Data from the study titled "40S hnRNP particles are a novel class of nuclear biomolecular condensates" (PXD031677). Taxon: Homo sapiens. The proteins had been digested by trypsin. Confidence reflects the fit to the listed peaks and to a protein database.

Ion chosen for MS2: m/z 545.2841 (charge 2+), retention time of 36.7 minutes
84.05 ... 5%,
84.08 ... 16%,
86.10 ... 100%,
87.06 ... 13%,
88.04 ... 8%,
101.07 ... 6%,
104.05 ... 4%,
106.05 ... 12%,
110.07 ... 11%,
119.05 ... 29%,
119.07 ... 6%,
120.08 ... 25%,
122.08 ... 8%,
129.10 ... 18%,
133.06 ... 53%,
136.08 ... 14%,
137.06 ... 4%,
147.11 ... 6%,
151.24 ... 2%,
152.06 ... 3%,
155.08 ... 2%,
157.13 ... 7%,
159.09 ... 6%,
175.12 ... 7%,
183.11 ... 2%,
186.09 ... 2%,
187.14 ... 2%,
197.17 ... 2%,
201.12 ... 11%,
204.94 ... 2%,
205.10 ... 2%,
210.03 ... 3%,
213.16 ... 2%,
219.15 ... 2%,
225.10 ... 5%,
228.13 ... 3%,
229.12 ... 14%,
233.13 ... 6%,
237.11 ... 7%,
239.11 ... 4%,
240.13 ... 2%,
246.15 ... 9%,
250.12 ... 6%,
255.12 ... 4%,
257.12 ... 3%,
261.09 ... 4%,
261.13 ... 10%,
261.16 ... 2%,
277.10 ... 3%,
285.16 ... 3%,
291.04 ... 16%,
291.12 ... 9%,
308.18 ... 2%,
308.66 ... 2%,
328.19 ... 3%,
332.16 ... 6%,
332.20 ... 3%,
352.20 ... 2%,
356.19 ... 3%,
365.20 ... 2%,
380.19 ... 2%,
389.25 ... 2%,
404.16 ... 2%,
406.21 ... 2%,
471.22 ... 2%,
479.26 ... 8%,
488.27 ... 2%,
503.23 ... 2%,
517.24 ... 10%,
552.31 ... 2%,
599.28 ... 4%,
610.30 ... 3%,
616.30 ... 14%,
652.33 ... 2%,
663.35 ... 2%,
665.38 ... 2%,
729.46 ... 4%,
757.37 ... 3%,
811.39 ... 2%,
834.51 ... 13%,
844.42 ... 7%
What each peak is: y1 at 133.06 | y2 at 246.15 | b2 at 261.13 | b3 at 332.16 | b5 at 517.24 | b6 at 616.30 | b8 at 844.42 | y2-18 at 228.13 | y2-17 at 229.12 | b6-64 at 552.31 | b6-17 at 599.28 | a2 at 233.13 | AGQ internal at 257.12 | GQV internal at 285.16 | VLD internal at 328.19 | AGQV internal at 356.19 | imm Q-17 at 84.05 | imm L/I at 86.10 | imm N at 87.06 | imm D at 88.04 | imm Q at 101.07 | imm M at 104.05
Peptide call: M[+15.9949]IAGQVLDIN
ID confidence: 99%
Other contenders: nothing close
Calculated monoisotopic mass: 1088.5536 Da
Precursor mass error: +0.0 ppm
Explained intensity: 47%
Bonds covered: 6 of 9
Species: Homo sapiens
Residues the ladder does not order: M1-I2, G4-Q5, L7-D8